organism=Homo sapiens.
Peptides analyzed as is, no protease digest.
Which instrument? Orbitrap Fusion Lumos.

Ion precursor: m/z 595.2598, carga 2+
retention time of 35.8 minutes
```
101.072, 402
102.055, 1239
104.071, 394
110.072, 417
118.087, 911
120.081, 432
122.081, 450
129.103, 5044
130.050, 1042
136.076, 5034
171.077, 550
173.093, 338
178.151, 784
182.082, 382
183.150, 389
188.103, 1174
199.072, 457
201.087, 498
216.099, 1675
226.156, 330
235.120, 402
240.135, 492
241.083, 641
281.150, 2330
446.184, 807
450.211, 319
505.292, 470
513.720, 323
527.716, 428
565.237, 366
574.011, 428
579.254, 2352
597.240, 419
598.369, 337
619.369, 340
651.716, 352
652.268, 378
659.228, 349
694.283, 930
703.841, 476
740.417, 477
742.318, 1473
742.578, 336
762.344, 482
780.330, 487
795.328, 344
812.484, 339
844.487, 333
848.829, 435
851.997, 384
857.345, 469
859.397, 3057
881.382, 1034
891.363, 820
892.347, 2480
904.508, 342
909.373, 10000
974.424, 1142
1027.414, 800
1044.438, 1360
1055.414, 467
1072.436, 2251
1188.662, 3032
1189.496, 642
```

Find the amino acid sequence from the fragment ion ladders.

With a charge of 2+, the precursor at m/z 595.2598 amounts to 1188.505 Da as a neutral molecule.

y ladder, read from the C-terminal end, beginning with water plus a proton (19.018):
y1 118.087: +99.069 = V
y2 281.150: +163.063 = Y
y(n) 762.344: +481.194 = an unread stretch
y(n) 859.397: +97.053 = P
y(n) 974.424: +115.027 = D
Final y -> MH+: 215.09 = tentatively N + T, or Q + S, order unknown

b series read N-terminus first; origin at a proton (1.007):
b2 216.099: +215.092 = tentatively N + T, or Q + S, order unknown
b(n) 565.237: +349.138 = tentatively W + Y, order unknown
b(n) 652.268: +87.031 = S
b(n) 780.330: +128.062 = Q
b(n) 909.373: +129.043 = E
b(n) 1072.436: +163.063 = Y
End of the b ladder to MH+ - H2O: 99.07 = V

b 565.237 plus y 762.344 differs from the neutral mass plus two protons by 137.06 = H

Partial sequence: [215.092 Da]DPHSQEYV.

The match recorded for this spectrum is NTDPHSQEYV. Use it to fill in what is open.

NT weighs 215.091, for the gap of 215.092.
Whole peptide: calculated 1188.505 Da, measured 1188.505.

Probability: 0.99
Peak identities: immonium Q at 101.072; immonium E at 102.055; immonium H at 110.072; y1 at 118.087; immonium Y at 136.076; a2 at 188.103; b2-NH3 at 199.072; b2 at 216.099; PH internal at 235.120; y2 at 281.150; b8-H2O++ at 446.184; PHSQ internal at 450.211; b9-H2O++ at 527.716; b5 at 565.237; PHSQE internal at 579.254; b6 at 652.268; PHSQEY internal at 742.318; y6 at 762.344; b7 at 780.330; y7 at 859.397; a8 at 881.382; b8-H2O at 891.363; b8-NH3 at 892.347; b8 at 909.373; y8 at 974.424; a9 at 1044.438; b9-NH3 at 1055.414; b9 at 1072.436